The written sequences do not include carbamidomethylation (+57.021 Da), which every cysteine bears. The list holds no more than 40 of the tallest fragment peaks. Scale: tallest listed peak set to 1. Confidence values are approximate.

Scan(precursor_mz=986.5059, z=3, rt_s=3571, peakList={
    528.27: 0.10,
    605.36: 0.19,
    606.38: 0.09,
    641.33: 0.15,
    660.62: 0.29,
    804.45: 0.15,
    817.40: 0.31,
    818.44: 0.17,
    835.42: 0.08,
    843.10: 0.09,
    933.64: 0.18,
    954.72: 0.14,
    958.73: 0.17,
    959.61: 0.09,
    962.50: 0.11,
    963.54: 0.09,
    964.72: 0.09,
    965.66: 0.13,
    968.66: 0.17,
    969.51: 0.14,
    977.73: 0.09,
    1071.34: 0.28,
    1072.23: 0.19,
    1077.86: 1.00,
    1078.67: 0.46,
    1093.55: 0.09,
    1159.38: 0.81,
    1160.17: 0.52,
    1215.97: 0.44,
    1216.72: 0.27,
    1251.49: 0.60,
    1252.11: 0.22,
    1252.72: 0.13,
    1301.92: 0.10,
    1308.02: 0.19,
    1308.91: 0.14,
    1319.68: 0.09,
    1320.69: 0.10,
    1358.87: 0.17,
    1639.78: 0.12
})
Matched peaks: 605.36: y5, 817.40: y7, 1093.55: y9, 1319.68: y11, 660.62: y11(2+), 843.10: y14(2+), 1077.86: y18(2+), 1159.38: y19(2+), 1215.97: y20(2+), 1251.49: y21(2+), 1308.02: y22(2+), 528.27: b5, 641.33: b6, 804.45: b7, 1071.34: b18(2+), 962.50: y8-H2O, 606.38: y5 M+1, 818.44: y7 M+1
Possible identities:
1. DDIIALYPQLMHLDPEIYPDPLTFK: 0.90
PTMs: none
Calculated mass: 2956.4932 Da
Mass error: +0.9 ppm
Share of listed intensity explained: 58%
Cleavages seen: 10 of 24
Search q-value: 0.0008
Precursor neutral mass: 2956.496 Da

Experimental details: Tandem mass spectra were obtained on Orbitrap Fusion ETD by means of CID fragmentation. MS2 resolution: low (0.5 m/z tolerance). These are synthetic peptides, not a digest.